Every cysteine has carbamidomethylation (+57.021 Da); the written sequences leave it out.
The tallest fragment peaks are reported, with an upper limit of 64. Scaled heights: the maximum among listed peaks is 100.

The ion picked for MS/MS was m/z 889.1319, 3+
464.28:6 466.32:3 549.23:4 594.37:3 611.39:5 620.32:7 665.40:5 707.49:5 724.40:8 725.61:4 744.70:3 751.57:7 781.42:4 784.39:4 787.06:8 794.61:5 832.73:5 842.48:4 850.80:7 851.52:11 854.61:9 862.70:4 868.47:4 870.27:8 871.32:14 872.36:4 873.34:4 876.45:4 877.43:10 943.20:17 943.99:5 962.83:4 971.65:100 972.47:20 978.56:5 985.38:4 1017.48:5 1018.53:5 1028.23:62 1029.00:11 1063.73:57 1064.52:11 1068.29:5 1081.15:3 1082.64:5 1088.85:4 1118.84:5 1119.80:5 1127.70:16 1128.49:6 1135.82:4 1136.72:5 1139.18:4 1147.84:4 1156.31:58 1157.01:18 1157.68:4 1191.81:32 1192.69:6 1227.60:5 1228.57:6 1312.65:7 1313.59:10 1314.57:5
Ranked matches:
1. IGIAGQALGIAQASFECAIEYAQKR, probability 99%
PTMs: only the fixed ones
Chemical formula: C117H189N33O36S
Calculated monoisotopic mass: 2664.3694 Da
Explained intensity: 58%
Bond coverage: 12 of 24
Observed mass: 2664.374 Da
Order taken from the database: I1-I3, I10-Q12, S14-C17, A18-E20, A22-R25
Fragment ions:
464.28 6 ?
466.32 3 ?
549.23 4 ?
594.37 3 b7-NH3
611.39 5 b7
620.32 7 ?
665.40 5 y5
707.49 5 ?
724.40 8 b8
725.61 4 ?
744.70 3 ?
751.57 7 y12^2
781.42 4 b9
784.39 4 ?
787.06 8 y13^2
794.61 5 ?
832.73 5 ?
842.48 4 ?
850.80 7 ?
851.52 11 ?
854.61 9 ?
862.70 4 ?
868.47 4 ?
870.27 8 ?
871.32 14 ?
872.36 4 ?
873.34 4 ?
876.45 4 ?
877.43 10 b10-NH3 or y15-H2O^2
943.20 17 y16^2
943.99 5 ?
962.83 4 ?
971.65 100 y17^2
972.47 20 ?
978.56 5 y8
985.38 4 ?
1017.48 5 ?
1018.53 5 ?
1028.23 62 y18^2
1029.00 11 ?
1063.73 57 y19^2
1064.52 11 ?
1068.29 5 ?
1081.15 3 ?
1082.64 5 b21^2
1088.85 4 ?
1118.84 5 ?
1119.80 5 ?
1127.70 16 y20^2
1128.49 6 ?
1135.82 4 ?
1136.72 5 ?
1139.18 4 ?
1147.84 4 ?
1156.31 58 y21^2
1157.01 18 ?
1157.68 4 ?
1191.81 32 y22^2
1192.69 6 ?
1227.60 5 ?
1228.57 6 ?
1312.65 7 ?
1313.59 10 ?
1314.57 5 ?

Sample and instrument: Sample organism: Magallana gigas. Sample conditions: material: gill mitochondria; extract: phosphoprotein-enriched mitochondrial proteins. The protein sample was treated with trypsin for digestion. Fragment masses are of low resolution, good to about 0.5 m/z.